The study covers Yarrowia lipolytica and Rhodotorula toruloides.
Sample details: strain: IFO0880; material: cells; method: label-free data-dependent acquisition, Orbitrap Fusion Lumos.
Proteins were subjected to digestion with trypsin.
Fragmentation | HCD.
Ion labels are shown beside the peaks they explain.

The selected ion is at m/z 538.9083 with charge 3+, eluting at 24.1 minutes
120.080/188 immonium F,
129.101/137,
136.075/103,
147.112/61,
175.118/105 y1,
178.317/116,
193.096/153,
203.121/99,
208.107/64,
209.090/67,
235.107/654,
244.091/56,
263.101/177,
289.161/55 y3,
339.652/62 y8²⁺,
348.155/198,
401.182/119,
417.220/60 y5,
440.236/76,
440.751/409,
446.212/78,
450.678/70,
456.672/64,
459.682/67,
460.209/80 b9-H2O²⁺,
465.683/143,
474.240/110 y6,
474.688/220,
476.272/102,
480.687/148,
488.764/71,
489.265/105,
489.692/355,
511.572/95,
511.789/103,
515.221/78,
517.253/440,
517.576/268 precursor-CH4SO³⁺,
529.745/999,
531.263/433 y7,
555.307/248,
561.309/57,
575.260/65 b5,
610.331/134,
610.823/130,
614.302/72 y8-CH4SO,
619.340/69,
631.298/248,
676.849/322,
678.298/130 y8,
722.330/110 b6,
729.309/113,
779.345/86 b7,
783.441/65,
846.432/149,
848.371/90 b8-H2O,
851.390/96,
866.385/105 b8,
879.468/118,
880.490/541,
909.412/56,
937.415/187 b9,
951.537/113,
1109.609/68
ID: RMAESFGSAM[+15.9949]GGGAGGR
Match confidence: very high
Modifications: oxidation on M10
Molecular formula: C63H103N23O23S2
Calculated monoisotopic mass: 1613.7039 Da
Intensity explained: 21%
Backbone bonds with an ion: 10 of 16
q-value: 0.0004
Taxon: Rhodotorula toruloides
Precursor neutral mass: 1613.703 Da